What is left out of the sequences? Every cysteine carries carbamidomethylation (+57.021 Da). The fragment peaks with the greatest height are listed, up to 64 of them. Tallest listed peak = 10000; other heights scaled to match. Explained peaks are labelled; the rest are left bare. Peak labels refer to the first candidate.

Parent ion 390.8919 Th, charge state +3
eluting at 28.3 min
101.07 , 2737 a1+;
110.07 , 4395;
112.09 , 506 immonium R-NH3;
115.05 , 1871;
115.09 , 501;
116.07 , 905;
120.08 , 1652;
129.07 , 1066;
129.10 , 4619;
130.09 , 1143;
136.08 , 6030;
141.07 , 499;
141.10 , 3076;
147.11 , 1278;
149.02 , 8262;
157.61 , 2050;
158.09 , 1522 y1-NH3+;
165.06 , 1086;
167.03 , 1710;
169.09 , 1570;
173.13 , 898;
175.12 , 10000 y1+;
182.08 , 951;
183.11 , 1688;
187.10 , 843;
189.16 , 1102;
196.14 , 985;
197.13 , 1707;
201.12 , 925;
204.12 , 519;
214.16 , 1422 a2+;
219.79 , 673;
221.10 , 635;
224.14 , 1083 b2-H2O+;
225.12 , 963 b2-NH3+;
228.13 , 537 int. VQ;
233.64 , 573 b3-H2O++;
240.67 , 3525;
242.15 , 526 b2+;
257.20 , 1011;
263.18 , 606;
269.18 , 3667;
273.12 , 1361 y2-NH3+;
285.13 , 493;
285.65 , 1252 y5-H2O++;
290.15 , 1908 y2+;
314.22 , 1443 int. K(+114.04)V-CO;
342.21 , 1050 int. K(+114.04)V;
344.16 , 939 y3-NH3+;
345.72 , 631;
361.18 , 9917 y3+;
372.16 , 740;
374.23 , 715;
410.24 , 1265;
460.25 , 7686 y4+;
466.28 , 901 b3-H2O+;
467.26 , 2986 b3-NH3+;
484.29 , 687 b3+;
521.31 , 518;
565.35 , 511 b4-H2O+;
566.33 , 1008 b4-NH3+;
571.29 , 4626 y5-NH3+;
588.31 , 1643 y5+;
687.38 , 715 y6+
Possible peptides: {"QLK(+114.04)VQVADR": "firm, 99%"}
PTMs: a diglycine remnant of ubiquitin on K3 | Chemical formula: C49H87N17O16 | Monoisotopic mass: 1169.6517 Da | Share of listed intensity explained: 47% | Cleavages seen: 7 of 8 | From protein: Phosphoacetylglucosamine mutase (PGM3, O95394) | Taxon: Homo sapiens | Stretches of unproven order: Q1-L2

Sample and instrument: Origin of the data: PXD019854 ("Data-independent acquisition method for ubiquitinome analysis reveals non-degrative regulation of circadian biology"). Taxonomy: Homo sapiens. Sample details: strain: U2OS; material: cells; treatment: MG132 (proteasome inhibitor); dose: 10 µM; time: 4 h; medium: DMEM with 10% fetal bovine serum; extract: diGly (K-ε-GG) antibody enrichment; fraction: pool P2. The protein sample was treated with trypsin for digestion. Fragmentation: HCD; instrument: Q Exactive.